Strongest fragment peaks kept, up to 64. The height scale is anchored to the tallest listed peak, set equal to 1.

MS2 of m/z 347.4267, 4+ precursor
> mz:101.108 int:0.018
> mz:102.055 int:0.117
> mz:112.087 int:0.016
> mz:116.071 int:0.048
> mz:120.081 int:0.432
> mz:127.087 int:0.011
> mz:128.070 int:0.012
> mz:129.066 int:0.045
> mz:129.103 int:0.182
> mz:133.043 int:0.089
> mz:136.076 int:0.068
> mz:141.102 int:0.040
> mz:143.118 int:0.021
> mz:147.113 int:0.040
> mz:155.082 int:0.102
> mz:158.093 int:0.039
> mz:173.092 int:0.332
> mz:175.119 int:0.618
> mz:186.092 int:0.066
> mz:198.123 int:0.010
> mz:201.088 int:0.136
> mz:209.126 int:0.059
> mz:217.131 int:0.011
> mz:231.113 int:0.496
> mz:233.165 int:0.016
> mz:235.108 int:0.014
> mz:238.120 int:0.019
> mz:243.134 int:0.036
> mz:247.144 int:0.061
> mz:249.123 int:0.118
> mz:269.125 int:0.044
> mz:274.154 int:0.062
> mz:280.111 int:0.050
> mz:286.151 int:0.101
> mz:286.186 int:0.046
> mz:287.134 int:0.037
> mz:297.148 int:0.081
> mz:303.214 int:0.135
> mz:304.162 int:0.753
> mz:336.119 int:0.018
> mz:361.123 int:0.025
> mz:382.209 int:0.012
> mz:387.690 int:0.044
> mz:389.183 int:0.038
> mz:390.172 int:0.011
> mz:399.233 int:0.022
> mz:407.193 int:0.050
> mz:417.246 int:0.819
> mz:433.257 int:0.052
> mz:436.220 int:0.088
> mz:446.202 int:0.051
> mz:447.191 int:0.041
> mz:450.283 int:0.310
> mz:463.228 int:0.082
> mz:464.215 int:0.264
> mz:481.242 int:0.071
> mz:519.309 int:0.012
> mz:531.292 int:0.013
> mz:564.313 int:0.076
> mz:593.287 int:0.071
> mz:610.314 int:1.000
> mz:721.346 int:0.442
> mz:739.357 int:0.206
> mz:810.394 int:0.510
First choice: KYDGIAEC[+57.0215]FKR - near certain
Modifications: carbamidomethylation on C8; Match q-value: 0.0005; Source protein: ADP/ATP translocase (BJF96_g4084, A0A2J8CXR0)
Peak labels: {"610.314": "y4", "175.119": "y1", "810.394": "y6", "721.346": "y5-H2O", "120.081": "imm(F)", "173.092": "AE-CO internal", "450.283": "y3", "464.215": "b4", "739.357": "y5", "201.088": "AE internal", "303.214": "y2", "102.055": "imm(E)", "133.043": "imm(C(cam))", "436.220": "a4", "297.148": "y4-NH3++", "593.287": "y4-NH3", "136.076": "imm(Y)", "274.154": "b2-H2O", "433.257": "y3-NH3", "446.202": "b4-H2O", "407.193": "b3", "286.186": "y2-NH3", "447.191": "b4-NH3", "158.093": "y1-NH3", "389.183": "b3-H2O", "101.108": "a1", "336.119": "YDG internal", "112.087": "imm(R-NH3)", "217.131": "y3-NH3++"}

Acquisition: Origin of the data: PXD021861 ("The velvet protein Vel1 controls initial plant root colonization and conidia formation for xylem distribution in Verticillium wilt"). Species: Verticillium dahliae JR2. Recorded for this sample: strain: JR2; material: mycelium; medium: potato dextrose medium; time: 72 h growth; extract: GFP-Trap affinity pull-down. Protease used: trypsin. Mass spectrometer used: Q Exactive HF. Multiply charged fragments may be listed at their singly charged m/z, since the data were charge-deconvoluted.